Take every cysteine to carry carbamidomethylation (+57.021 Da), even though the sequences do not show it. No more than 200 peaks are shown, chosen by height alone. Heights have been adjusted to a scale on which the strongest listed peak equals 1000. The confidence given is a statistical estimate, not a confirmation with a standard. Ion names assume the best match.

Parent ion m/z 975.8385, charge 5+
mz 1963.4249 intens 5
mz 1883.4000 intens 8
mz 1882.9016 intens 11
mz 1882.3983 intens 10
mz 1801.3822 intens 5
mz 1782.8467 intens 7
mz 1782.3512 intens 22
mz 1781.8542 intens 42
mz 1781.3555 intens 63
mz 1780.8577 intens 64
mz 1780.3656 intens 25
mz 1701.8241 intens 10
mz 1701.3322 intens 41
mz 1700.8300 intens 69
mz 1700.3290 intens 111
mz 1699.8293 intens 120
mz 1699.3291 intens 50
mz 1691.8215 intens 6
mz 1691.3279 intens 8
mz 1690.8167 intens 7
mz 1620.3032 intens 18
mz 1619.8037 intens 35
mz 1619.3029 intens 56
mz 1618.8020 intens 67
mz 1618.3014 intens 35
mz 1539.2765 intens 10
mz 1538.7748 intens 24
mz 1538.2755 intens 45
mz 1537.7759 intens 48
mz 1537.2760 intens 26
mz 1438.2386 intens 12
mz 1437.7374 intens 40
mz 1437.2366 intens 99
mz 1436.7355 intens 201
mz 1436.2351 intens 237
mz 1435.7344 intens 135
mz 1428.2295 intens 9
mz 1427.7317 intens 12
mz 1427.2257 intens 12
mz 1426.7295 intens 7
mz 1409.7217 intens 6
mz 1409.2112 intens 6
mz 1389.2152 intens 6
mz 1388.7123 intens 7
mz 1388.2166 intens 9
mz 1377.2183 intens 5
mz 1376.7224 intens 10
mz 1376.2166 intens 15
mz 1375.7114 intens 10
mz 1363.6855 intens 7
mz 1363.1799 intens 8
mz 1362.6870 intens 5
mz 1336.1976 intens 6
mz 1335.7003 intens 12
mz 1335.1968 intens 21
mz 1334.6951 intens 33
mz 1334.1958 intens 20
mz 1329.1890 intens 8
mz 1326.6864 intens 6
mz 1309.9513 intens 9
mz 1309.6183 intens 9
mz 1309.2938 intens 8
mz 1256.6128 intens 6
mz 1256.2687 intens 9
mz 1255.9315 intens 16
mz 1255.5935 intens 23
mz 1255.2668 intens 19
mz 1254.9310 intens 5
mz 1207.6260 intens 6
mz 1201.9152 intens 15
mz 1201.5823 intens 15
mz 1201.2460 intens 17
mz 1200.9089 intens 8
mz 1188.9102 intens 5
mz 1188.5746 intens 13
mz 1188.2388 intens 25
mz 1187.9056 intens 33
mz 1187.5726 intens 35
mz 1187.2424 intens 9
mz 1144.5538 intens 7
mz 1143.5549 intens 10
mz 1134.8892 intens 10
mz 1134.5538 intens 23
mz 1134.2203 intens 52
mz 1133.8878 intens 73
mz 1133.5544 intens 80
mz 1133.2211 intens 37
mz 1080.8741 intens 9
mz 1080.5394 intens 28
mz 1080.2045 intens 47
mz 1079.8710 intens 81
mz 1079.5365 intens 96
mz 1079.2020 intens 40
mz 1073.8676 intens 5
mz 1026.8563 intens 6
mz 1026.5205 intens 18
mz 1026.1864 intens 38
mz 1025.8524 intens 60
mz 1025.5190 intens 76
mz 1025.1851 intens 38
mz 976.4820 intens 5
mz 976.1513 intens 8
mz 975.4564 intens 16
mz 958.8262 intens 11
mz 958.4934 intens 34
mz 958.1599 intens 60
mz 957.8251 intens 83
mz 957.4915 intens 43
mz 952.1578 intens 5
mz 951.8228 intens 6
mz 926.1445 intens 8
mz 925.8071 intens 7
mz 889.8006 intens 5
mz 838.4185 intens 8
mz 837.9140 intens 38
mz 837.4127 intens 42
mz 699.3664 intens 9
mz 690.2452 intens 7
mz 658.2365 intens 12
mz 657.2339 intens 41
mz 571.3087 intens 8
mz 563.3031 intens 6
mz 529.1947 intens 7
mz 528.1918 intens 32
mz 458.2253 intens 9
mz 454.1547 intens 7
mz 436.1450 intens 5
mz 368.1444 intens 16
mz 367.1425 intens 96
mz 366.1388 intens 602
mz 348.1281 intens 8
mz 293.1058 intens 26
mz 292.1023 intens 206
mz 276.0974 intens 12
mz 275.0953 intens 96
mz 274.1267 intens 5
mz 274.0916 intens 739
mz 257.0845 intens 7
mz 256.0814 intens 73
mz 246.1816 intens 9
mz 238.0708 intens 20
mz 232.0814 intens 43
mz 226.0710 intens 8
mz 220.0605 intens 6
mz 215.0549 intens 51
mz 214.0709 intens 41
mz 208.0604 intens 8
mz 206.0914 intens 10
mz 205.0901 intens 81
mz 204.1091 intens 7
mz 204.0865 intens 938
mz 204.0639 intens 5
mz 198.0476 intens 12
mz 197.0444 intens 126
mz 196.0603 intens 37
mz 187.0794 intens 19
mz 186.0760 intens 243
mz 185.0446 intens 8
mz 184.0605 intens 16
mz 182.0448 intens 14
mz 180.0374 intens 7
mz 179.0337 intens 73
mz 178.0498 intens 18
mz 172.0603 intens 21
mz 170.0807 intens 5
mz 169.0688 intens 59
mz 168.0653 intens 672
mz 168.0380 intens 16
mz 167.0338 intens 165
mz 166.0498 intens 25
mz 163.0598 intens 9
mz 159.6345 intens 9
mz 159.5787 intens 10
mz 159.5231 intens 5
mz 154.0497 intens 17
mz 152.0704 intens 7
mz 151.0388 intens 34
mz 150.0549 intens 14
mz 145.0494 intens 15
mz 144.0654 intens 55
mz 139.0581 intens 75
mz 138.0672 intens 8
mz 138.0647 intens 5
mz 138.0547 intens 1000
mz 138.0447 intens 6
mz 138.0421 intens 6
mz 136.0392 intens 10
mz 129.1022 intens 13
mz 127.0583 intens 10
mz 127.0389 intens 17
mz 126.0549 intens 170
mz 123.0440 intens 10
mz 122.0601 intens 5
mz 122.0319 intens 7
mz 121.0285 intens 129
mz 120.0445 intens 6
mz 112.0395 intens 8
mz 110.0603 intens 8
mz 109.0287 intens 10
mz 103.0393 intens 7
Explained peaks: no ion series assigned
Shortlist: not identified
Precursor neutral mass: 4874.156 Da

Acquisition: Sample from Homo sapiens. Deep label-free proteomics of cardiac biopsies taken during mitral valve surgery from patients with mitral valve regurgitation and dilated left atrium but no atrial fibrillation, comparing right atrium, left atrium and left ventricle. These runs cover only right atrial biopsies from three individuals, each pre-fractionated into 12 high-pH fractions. Protease used: trypsin. Precursors were fragmented using HCD; instrument: Q Exactive.